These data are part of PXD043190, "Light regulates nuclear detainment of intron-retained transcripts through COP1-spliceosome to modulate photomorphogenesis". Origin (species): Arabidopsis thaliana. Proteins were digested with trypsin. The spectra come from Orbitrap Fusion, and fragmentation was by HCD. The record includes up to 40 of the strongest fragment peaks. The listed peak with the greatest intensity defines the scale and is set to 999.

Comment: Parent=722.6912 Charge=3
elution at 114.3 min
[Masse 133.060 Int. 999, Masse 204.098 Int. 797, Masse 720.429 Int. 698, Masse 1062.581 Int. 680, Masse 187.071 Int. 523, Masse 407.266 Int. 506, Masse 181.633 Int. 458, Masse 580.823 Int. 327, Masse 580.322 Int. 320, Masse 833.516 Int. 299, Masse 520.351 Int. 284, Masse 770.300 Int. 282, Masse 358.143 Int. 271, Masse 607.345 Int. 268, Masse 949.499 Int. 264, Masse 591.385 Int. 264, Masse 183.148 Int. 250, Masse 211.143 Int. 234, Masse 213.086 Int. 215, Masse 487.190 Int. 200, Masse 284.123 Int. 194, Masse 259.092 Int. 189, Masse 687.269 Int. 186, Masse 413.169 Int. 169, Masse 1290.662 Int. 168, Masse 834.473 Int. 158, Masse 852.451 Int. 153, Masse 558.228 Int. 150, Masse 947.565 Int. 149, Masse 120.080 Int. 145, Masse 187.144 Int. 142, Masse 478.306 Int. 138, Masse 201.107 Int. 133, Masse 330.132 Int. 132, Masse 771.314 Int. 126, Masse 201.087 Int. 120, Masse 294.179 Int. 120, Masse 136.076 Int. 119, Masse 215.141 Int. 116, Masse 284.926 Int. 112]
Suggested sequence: IPPVLAELNDPMEEAETIAN
Reliability: 99%
Not ruled out: none found
PTMs: none
Theoretical neutral mass: 2165.0562 Da
Bond coverage: 11 of 19
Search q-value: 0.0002
Order not shown by the fragments: I1-P2, P3-V4, P11-M12, E13-I18
Peak assignments: {"133.060": "y1", "183.148": "a2", "187.071": "y2-NH3", "187.144": "int(TI-CO)", "201.087": "int(AE)", "204.098": "y2", "211.143": "b2", "213.086": "int(DP)", "215.141": "int(TI)", "259.092": "int(EE)", "294.179": "int(PPV)", "330.132": "int(EEA)", "358.143": "int(PME)", "407.266": "b4", "520.351": "b5", "591.385": "b6", "607.345": "int(PPVLAE)", "687.269": "int(PMEEAE)", "720.429": "b7", "833.516": "b8", "947.565": "b9", "1062.581": "b10", "1290.662": "b12"}